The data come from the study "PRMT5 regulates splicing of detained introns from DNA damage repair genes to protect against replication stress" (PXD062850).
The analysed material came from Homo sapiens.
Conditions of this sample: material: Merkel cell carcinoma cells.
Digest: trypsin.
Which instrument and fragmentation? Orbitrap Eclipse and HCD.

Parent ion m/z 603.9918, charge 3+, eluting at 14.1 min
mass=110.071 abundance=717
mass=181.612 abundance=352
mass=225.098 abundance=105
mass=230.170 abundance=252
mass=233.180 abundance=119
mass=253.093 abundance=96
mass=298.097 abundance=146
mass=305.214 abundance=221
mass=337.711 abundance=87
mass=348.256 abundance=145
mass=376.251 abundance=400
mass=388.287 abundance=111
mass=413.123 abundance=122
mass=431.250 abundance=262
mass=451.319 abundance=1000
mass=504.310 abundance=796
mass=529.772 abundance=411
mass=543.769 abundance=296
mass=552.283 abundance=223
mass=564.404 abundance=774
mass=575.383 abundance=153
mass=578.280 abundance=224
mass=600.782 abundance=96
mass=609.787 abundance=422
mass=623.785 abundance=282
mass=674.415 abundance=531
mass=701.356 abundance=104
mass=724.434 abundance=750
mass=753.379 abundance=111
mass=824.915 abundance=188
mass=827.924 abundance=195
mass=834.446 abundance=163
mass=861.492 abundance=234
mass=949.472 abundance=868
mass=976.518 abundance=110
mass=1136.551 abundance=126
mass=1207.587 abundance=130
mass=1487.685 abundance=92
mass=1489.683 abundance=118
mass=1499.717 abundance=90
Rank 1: (+304.21)-AQVAC(+57.02)DHC(+57.02)LK(+304.21)
Confidence: confident
Next best: none in contention
Modifications: a TMTpro tag on the N-terminus, carbamidomethylation on C5, carbamidomethylation on C8 and a TMTpro tag on K10
Bonds covered: 9 of 9
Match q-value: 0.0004
Species: Homo sapiens
Precursor neutral mass: 1808.954 Da
Ions assigned: 451.319 [y1+], 949.472 [b6+], 504.310 [b2+], 564.404 [y2+], 724.434 [y3+], 110.071 [imm. H], 674.415 [b4+], 376.251 [b1+], 543.769 [b7++], 623.785 [b8++], 431.250 [y4++], 861.492 [y4+], 305.214 [tag ion], 834.446 [b5+], 575.383 [a3+], 298.097 [int(HC(+57.02))], 348.256 [a1+], 1207.587 [y7+], 1136.551 [y6+], 413.123 [int(C(+57.02)DH)], 976.518 [y5+], 225.098 [int(DH-CO)], 253.093 [int(DH)]